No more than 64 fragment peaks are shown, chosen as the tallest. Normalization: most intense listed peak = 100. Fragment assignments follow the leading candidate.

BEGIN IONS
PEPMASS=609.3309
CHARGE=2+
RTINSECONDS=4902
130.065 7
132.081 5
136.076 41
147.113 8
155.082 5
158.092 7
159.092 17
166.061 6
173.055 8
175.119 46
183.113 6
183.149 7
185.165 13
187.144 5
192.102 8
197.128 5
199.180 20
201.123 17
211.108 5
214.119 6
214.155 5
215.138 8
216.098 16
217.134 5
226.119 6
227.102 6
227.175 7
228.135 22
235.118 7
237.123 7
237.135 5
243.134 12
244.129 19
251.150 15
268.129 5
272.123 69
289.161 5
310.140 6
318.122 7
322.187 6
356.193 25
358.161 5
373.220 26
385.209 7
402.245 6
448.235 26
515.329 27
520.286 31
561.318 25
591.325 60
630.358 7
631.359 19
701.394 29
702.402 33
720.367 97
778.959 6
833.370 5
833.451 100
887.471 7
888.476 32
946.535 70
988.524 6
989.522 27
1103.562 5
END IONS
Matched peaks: 175.119 = y1+ +R; 373.220 = y3+ +PT; 520.286 = y4+ +F; 591.325 = y5+ +A; 720.367 = y6+ +E; 833.451 = y7+ +L; 946.535 = y8+ +L; 173.055 = b2+ +DG; 272.123 = b3+ +V; 385.209 = b4+ +L; 158.092 = y1-NH3+; 356.193 = y3-NH3+; 244.129 = a3+; 199.180 = int(LL-CO); 215.138 = int(LE-CO); 227.175 = int(LL); 243.134 = int(LE)
Shortlist:
- DGVLLEAFPTR (99%)
Modified residues: none | Elemental formula: C55H88N14O17 | Theoretical neutral mass: 1216.6452 Da | Mass error: +1.7 ppm | Bond coverage: 8 of 10 | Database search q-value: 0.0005 | Protein match: Thioredoxin-like 4, chloroplastic (KK1_019696, A0A151TDF8)

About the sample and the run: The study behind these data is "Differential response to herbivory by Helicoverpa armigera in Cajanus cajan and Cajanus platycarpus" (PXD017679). The biological material was derived from Cajanus cajan. Experimental condition: material: leaf. The digesting enzyme was trypsin. Mass spectrometer used: Q Exactive HF.